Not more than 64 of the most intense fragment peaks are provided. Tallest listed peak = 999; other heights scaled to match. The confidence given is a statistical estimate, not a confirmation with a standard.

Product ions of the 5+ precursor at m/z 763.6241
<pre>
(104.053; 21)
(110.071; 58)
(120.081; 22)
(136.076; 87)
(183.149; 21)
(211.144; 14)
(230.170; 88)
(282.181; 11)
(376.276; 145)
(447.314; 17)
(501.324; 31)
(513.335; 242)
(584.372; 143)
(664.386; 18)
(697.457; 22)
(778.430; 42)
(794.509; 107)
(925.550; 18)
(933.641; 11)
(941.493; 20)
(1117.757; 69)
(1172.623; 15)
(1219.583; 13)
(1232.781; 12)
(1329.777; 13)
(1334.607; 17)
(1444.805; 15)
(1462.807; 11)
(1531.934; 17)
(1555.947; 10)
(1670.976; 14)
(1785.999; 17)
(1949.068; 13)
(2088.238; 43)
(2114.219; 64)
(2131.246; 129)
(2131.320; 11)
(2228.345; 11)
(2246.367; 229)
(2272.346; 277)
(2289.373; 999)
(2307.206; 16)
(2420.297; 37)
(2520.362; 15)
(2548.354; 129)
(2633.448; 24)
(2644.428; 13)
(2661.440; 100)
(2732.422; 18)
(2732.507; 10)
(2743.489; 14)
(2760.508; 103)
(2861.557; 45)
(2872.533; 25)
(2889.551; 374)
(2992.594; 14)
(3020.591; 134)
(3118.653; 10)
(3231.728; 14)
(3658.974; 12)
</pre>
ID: [TMT6plex]-TGLYNYYDDEK[TMT6plex]EK[TMT6plex]LQIVEMPLAHK[TMT6plex]
Reliability: confident
Other contenders: none close
PTMs: a TMT 6/10/11-plex tag on the N-terminus, a TMT 6/10/11-plex tag on K11, a TMT 6/10/11-plex tag on K13 and a TMT 6/10/11-plex tag on K24
Chemical formula: C163[13C]16H281N35[15N]4O49S
Calculated mass: 3813.0834 Da
Cleavages seen: 17 of 23
Protein: Serpin H1 (SERPINH1, P50454)
Taxon: Homo sapiens
Order not shown by the fragments: T1-L3, Y7-D8, E10-K13
Matched peaks:
| m/z | ion |
|---|---|
| 104.05 | Imm-M |
| 110.07 | Imm-H |
| 136.08 | Imm-Y |
| 183.15 | internal PL-CO |
| 211.14 | internal PL |
| 230.17 | intact tag |
| 282.18 | internal PLA |
| 376.28 | y(1) |
| 501.32 | b(3) |
| 513.34 | y(2) |
| 584.37 | y(3) |
| 664.39 | b(4) |
| 697.46 | y(4) |
| 778.43 | b(5) |
| 794.51 | y(5) |
| 925.55 | y(6) |
| 941.49 | b(6) |
| 1219.58 | b(8) |
| 1334.61 | b(9) |
| 2307.21 | b(13) |
| 2420.30 | b(14) |
| 2520.36 | a(15) |
| 2548.35 | b(15) |
| 2633.45 | a(16) |
| 2644.43 | b(16)-NH3 |
| 2661.44 | b(16) |
| 2732.51 | a(17) |
| 2743.49 | b(17)-NH3 |
| 2760.51 | b(17) |
| 2861.56 | a(18) |
| 2872.53 | b(18)-NH3 |
| 2889.55 | b(18) |
| 2992.59 | a(19) |
| 3020.59 | b(19) |

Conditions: The sample derives from Homo sapiens. Experimental condition: material: esophageal biopsy; multiplexed: Barrett's esophagus, paired adjacent normal and non-Barrett's control biopsies. Protein digestion was performed with trypsin. MS used: Q Exactive HF-X. Note that fragments of known charge are reported as if singly charged.